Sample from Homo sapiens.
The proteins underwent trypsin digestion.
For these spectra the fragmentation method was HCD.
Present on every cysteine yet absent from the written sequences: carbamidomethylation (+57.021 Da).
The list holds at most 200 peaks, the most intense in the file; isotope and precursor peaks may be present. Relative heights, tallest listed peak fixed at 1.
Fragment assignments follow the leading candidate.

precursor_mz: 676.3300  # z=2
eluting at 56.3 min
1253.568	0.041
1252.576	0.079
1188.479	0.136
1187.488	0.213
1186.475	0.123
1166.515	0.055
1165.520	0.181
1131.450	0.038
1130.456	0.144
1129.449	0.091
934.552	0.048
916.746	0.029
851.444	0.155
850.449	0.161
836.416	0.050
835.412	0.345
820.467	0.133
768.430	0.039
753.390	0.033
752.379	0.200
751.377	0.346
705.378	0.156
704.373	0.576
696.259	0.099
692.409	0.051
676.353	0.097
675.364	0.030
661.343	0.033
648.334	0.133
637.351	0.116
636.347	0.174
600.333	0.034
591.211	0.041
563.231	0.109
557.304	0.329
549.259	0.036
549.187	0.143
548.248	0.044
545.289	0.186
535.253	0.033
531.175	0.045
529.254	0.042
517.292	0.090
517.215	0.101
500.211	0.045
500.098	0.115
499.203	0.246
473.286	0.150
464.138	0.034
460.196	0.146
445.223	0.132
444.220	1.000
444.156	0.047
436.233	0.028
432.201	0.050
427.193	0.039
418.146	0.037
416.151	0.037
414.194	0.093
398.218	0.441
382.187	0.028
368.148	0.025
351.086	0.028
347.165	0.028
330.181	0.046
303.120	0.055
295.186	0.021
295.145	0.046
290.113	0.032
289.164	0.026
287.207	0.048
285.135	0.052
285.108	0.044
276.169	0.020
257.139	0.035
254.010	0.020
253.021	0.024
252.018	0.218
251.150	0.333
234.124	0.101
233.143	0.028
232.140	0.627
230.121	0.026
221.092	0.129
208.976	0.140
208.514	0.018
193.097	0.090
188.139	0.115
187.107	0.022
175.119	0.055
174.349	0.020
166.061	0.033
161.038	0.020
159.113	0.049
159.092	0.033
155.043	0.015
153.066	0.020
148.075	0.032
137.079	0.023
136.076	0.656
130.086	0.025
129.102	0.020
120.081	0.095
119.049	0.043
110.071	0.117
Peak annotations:
175.119,y1 +R
232.140,y2 +G
347.165,y3 +D
444.220,y4 +P
557.304,y5 +I
704.373,y6 +F
835.412,y7 +M
427.193,y4-NH3
120.081,imm. F
233.143,y2 isotope
445.223,y4 isotope
705.378,y6 isotope
836.416,y7 isotope
Suggested sequence: [Acetyl]-KVSCMFIPDGR
Confidence: near certain, 98%
Molecular formula: C58H94N16O17S2
Calculated monoisotopic mass: 1350.6424 Da
Matched intensity: 30%
Protein: Thioredoxin-interacting protein (TXNIP, Q9H3M7)
Precursor neutral mass: 1350.645 Da
Residues whose order the peaks leave open: K1-C4